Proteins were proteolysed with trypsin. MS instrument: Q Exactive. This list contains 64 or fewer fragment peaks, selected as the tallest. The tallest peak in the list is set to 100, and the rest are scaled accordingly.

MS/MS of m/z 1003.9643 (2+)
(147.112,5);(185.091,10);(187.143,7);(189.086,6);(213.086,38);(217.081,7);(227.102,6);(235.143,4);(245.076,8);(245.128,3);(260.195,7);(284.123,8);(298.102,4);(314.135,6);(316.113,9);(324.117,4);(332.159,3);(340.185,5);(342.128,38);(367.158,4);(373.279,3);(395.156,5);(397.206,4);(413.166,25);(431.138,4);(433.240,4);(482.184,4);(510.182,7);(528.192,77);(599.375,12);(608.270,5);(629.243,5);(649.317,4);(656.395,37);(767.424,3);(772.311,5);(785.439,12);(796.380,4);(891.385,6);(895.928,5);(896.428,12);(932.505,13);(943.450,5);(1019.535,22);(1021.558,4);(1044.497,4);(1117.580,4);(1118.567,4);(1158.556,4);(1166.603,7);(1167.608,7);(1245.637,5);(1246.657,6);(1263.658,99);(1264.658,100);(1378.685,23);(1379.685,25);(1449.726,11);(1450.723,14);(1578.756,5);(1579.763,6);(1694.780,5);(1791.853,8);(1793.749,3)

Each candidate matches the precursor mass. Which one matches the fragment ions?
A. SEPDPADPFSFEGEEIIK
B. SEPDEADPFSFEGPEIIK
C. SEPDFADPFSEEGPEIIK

Answer: B
Ion matches (b and y): 7 for A, 17 for B and 11 for C.

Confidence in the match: 0.99
Fragment ions:
147.112	y1
189.086	a2
217.081	b2
260.195	y2
284.123	internal ADP
298.102	internal DEA-H2O
314.135	b3
316.113	internal DEA
324.117	internal EPD-H2O
332.159	internal PFS
340.185	internal PEI
342.128	internal EPD
373.279	y3
397.206	internal GPEI
413.166	internal PDEA
431.138	internal DEAD
528.192	internal PDEAD
599.375	y5
608.270	internal PFSFE
629.243	b6
656.395	y6
767.424	y7-H2O
785.439	y7
895.928	y16^2
896.428	y16^2 M+1
932.505	y8
1019.535	y9
1166.603	y10
1167.608	y10 M+1
1245.637	y11-H2O
1263.658	y11
1264.658	y11 M+1
1378.685	y12
1379.685	y12 M+1
1449.726	y13
1450.723	y13 M+1
1578.756	y14
1579.763	y14 M+1